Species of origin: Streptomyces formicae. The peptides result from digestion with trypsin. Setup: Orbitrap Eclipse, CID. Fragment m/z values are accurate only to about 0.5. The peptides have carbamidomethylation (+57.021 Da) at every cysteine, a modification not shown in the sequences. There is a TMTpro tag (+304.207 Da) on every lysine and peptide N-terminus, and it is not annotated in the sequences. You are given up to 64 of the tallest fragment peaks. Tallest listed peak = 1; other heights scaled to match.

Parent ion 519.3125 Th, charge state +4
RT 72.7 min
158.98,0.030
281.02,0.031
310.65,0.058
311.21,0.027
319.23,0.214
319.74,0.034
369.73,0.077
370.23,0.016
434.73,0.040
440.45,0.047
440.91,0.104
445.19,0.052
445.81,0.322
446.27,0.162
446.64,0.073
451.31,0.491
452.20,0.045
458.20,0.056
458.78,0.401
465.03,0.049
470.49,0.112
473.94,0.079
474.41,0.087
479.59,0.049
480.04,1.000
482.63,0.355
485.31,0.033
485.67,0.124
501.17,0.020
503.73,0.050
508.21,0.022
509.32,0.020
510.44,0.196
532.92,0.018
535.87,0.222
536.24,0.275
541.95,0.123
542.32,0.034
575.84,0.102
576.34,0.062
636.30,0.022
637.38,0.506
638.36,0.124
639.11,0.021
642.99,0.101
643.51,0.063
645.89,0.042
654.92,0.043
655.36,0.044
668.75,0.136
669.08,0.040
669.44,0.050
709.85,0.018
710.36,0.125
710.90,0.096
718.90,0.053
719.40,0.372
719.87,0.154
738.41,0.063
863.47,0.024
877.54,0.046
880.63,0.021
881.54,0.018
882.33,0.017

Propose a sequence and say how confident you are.
LKEGNWTWK
Confidence: 95%

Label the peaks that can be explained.
* 451.31 = y1+
* 637.38 = y2+
* 319.23 = y2++
* 738.41 = y3+
* 575.84 = b5++
* 668.75 = b6++
* 719.40 = b7++
* 710.36 = b7-H2O++
* 158.98 = imm. W
* 452.20 = y1+ isotope
* 638.36 = y2+ isotope

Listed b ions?
b5, b6 and b7.

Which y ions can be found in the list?
y1, y2 and y3.

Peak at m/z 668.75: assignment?
You are looking at b6++ at m/z 668.75, which corresponds to the first 6 residues (LKEGNW), charge 2+.